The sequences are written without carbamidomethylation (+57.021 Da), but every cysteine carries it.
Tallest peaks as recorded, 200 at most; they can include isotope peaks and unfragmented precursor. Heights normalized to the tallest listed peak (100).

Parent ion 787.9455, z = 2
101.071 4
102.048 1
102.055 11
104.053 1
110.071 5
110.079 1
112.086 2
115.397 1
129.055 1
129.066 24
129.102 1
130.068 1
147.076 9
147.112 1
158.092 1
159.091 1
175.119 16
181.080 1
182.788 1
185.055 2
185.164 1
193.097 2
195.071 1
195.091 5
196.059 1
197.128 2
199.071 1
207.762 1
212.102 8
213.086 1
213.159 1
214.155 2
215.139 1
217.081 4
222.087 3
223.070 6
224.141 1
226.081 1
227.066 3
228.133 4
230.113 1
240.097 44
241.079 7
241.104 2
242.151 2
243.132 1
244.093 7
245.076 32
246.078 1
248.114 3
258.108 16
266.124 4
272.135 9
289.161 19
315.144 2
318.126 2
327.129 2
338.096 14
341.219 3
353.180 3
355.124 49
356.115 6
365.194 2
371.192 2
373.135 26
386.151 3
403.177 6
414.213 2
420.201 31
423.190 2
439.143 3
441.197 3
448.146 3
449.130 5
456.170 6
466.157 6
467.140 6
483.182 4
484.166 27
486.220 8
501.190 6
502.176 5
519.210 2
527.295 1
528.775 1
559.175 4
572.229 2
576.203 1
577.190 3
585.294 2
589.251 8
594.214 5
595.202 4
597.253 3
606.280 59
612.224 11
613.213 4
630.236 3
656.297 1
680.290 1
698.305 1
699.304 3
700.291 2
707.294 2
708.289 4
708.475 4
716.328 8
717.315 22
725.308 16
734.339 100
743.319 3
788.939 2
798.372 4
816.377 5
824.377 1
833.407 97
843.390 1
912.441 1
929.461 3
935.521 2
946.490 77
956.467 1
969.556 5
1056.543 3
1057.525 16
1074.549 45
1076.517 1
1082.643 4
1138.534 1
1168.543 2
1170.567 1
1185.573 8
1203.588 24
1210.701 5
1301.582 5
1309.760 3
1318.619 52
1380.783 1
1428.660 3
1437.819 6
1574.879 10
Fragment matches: Imm-Q at 101.071 | Imm-H at 110.071 | Imm-R-NH3 at 112.086 | y_1-NH3+ at 158.092 | y_1+ at 175.119 | b_2+ at 195.091 | b_3-H2O+ at 248.114 | b_3+ at 266.124 | b_4+ at 365.194 | y_6+ at 708.475 | y_8+ at 969.556 | y_9+ at 1082.643 | y_10+ at 1210.701 | y_11+ at 1309.760 | y_12+ at 1380.783 | y_13+ at 1437.819 | prec+ at 1574.879
Sequence: HGAVQLCTPLLLPR - very likely, 90%
Modifications: only the fixed ones | Molecular formula: C70H119N21O18S | Intensity explained: 7% | Precursor neutral mass: 1573.876 Da
Another precursor seems to contribute: EQDEQLVQWMNR/2 at m/z 788.36, with b_2+ at 258.108 | y_2+ at 289.161 | b_3+ at 373.135 | y_3+ at 420.201 | b_4+ at 502.176 | y_4+ at 606.280 | b_5+ at 630.236 | y_5+ at 734.339 | b_6+ at 743.319 | y_6+ at 833.407 | y_7+ at 946.490 | y_8+ at 1074.549 | y_9+ at 1203.588 | y_10+ at 1318.619

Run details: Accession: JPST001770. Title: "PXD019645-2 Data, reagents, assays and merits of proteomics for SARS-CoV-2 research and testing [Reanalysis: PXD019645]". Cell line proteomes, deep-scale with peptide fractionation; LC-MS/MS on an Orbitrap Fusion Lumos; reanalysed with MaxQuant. The protease here was trypsin. These spectra were measured on Orbitrap Fusion Lumos.